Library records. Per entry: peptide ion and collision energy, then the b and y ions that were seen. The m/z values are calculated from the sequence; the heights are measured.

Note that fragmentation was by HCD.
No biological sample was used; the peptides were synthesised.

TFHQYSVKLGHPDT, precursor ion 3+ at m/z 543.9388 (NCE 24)
249.123	18	b2
332.145	64	y3
386.182	18	b3
622.817	18	y11^2
639.310	18	y6
649.836	91	b11^2
691.347	100	y12^2

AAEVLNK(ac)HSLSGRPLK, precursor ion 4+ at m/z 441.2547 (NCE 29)
143.081	47	b2
147.113	6	y1
272.124	10	b3
329.206	3	y6^2
357.250	6	y3
371.193	2	b4
388.900	3	y10^3
426.914	11	y11^3
429.264	6	y8^2
464.609	33	y12^3
497.632	14	y13^3
497.793	27	y9^2
570.372	9	y5
582.846	32	y10^2
639.867	90	y11^2
657.404	30	y6
696.410	100	y12^2
745.944	28	y13^2
770.488	10	y7
810.465	3	y14^2
857.520	23	y8
994.579	12	y9

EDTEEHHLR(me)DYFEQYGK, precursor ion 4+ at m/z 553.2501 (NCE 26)
147.113	7	y1
184.102	1	y3^2
204.134	16	y2
245.077	5	b2
248.132	1	y4^2
367.198	30	y3
490.577	8	y11^3
495.256	19	y4
536.264	28	y12^3
572.581	3	b13^3
579.278	35	y13^3
610.291	9	y9^2
622.292	52	y14^3
624.299	17	y5
655.974	100	y15^3
666.833	11	y10^2
694.317	39	y16^3
735.362	16	y11^2
771.367	5	y6
803.892	3	y12^2
858.368	6	b13^2
868.413	4	y13^2
922.398	1	b14^2
934.430	1	y7
1049.457	1	y8

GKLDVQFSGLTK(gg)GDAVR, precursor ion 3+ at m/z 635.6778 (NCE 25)
175.119	12	y1
186.124	36	b2
274.187	4	y2
299.208	11	b3
321.184	3	b6^2
345.224	16	y3
380.209	23	y6^2
394.719	1	b7^2
414.235	11	b4
430.733	54	y7^2
438.235	3	b8^2
460.251	9	y4
466.745	2	b9^2
487.275	12	y8^2
513.303	14	b5
515.786	14	y9^2
517.273	90	y5
523.287	3	b10^2
559.302	16	y10^2
573.811	8	b11^2
632.836	21	y11^2
641.362	16	b6
694.880	18	b12^2
696.865	17	y12^2
723.391	3	b13^2
746.399	17	y13^2
759.411	38	y6
780.904	6	b14^2
788.430	10	b7
803.913	29	y14^2
816.423	2	b15^2
860.458	100	y7
865.957	5	b16^2
875.462	8	b8
932.484	24	b9
973.543	5	y8
1030.564	16	y9
1045.568	20	b10
1117.596	15	y10
1146.615	9	b11
1264.664	9	y11

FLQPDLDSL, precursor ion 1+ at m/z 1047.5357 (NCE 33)
219.134	15	y2
261.160	27	b2
334.161	5	y3
389.218	23	b3
447.245	5	y4
486.271	1	b4
601.298	2	b5
659.325	100	y6
714.382	2	b6
787.383	3	y7

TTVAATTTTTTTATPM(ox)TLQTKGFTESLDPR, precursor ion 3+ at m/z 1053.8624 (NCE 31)
175.119	2	y1
203.103	7	b2
272.172	100	y2
302.171	4	b3
373.208	5	b4
387.199	3	y3
444.245	3	b5
511.251	1	y9^2
545.293	1	b6
587.315	3	y5
817.405	2	y7
918.962	9	y16^2
969.485	2	y17^2
1005.004	3	y18^2
1021.495	6	y9
1055.528	3	y19^2
1106.052	3	y20^2
1149.590	2	y10
1156.576	3	y21^2
1207.099	4	y22^2
1250.638	2	y11
1257.623	3	y23^2
1308.147	4	y24^2
1358.671	4	y25^2
1378.696	2	y12
1491.780	2	y13
1567.752	2	b16
1836.916	3	y16
1937.964	1	y17

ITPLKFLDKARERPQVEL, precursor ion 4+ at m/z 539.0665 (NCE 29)
132.102	5	y1
215.139	15	b2
576.997	4	y14^3
613.354	13	y10^2
614.691	4	y15^3
647.042	100	y16^3
670.868	3	y11^2
674.721	4	b17^3
680.725	19	y17^3
727.410	5	y12^2
800.944	16	y13^2
864.991	22	y14^2
921.533	7	y15^2

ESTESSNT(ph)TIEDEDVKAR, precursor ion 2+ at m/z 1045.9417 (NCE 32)
175.119	16	y1
246.156	31	y2
318.130	13	b3
374.251	28	y3
447.172	13	b4
473.319	36	y4
588.346	25	y5
717.389	31	y6
822.859	13	y14^2
832.416	42	y7
961.458	100	y8
981.420	10	y17^2
1074.543	67	y9
1175.590	48	y10

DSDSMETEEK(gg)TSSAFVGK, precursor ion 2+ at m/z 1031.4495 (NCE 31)
147.113	10	y1
203.066	22	b2
204.134	100	y2
303.203	54	y3
318.093	21	b3
405.125	50	b4
450.271	36	y4
521.308	20	y5
536.166	18	b5
608.340	21	y6
665.208	23	b6
695.372	43	y7
763.870	7	y13^2
766.256	13	b7
796.420	64	y8
829.391	13	y14^2
872.907	9	y15^2
895.299	7	b8
930.420	5	y16^2
1024.341	6	b9
1038.558	37	y9
1167.600	42	y10
1266.479	8	b10
1296.643	28	y11
1397.691	44	y12
1526.733	31	y13
1657.774	6	y14

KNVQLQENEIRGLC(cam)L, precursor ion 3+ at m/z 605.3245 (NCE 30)
132.102	59	y1
235.640	7	b4^2
243.145	6	b2
292.133	72	y2
292.182	7	b5^2
342.214	24	b3
356.211	5	b6^2
420.732	4	b7^2
470.272	47	b4
542.275	14	b9^2
583.356	45	b5
616.309	5	y10^2
618.339	34	y5
676.868	24	b11^2
705.378	35	b12^2
711.415	24	b6
731.423	55	y6
761.920	100	b13^2
840.457	20	b7
841.936	60	b14^2
843.436	11	y14^2
860.466	30	y7
974.509	33	y8
1083.543	9	b9
1103.551	27	y9

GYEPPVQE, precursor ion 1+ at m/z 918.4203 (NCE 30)
221.092	5	b2
276.119	4	y2
472.240	9	y4
544.240	1	b5
569.293	100	y5
643.309	4	b6
771.367	4	b7